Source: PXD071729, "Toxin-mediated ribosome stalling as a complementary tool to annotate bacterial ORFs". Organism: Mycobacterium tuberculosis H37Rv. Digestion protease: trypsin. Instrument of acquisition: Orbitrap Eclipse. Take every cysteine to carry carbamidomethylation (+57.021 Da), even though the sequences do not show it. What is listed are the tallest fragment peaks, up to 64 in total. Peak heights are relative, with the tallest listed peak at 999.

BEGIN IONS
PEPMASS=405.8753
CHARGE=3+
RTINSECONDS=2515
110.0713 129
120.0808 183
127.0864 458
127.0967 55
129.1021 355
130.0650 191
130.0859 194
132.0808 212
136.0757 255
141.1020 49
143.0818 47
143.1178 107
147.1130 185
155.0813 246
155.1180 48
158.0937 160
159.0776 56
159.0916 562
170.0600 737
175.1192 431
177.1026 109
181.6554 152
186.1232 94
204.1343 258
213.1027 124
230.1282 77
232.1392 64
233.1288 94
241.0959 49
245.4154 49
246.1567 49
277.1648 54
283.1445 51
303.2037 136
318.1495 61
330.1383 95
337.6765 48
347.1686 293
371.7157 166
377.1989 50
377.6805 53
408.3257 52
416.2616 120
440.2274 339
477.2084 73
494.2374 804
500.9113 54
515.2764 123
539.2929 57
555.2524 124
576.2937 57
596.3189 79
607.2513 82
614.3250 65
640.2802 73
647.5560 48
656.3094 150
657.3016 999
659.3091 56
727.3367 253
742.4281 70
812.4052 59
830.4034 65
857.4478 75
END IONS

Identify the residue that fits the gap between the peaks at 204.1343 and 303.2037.
The match is valine (V): gap 99.0694, residue mass 99.0684.

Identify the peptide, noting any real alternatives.
WATDARPDVGK - 99%

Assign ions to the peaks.
129.1021 = y1-H2O, 130.0859 = y1-NH3, 147.1130 = y1, 159.0916 = Imm-W, 186.1232 = y2-H2O, 204.1343 = y2, 230.1282 = a2, 303.2037 = y3, 371.7157 = y7++, 515.2764 = y5, 742.4281 = y7, 857.4478 = y8

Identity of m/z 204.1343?
The signal at m/z 204.1343 is annotated y2: the last 2 residues (GK), charge 1+.

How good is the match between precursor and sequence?
m/z (calc) = 405.8754; error = -0.3 ppm.